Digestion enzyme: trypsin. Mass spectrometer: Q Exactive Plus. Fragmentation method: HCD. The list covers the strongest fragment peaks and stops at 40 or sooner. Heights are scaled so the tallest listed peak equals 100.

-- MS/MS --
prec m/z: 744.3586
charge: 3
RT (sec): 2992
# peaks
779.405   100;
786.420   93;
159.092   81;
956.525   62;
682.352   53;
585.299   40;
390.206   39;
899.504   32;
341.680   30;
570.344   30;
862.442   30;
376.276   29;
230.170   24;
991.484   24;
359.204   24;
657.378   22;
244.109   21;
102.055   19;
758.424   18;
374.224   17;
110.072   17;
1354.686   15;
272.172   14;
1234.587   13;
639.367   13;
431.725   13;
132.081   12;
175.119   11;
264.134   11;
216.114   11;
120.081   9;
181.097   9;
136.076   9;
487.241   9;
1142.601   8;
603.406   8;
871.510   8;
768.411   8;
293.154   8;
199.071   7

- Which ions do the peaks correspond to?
  175.12,y1 +R
272.17,y2 +P
359.20,y3 +S
585.30,y5 +PE
293.15,y5++
682.35,y6 +P
341.68,y6++
779.41,y7 +P
390.21,y7++
374.22,b2 +(+229.16)-GS
570.34,b4 +PV
657.38,b5 +S
786.42,b6 +E
899.50,b7 +I
956.53,b8 +G
1142.60,b9 +W
862.44,y8-H3PO4
431.73,y8-H3PO4++
991.48,y9-H3PO4
1234.59,y11-H3PO4
639.37,b5-H2O
768.41,b6-H2O
1354.69,b11-H3PO4
758.42,a6
871.51,a7
216.11,int GW-CO
244.11,int GW
102.06,imm E
159.09,imm W
230.17,cleaved tag

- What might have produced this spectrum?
  (+229.16)-GSPVSEIGWET(+79.97)PPPESPR [99%]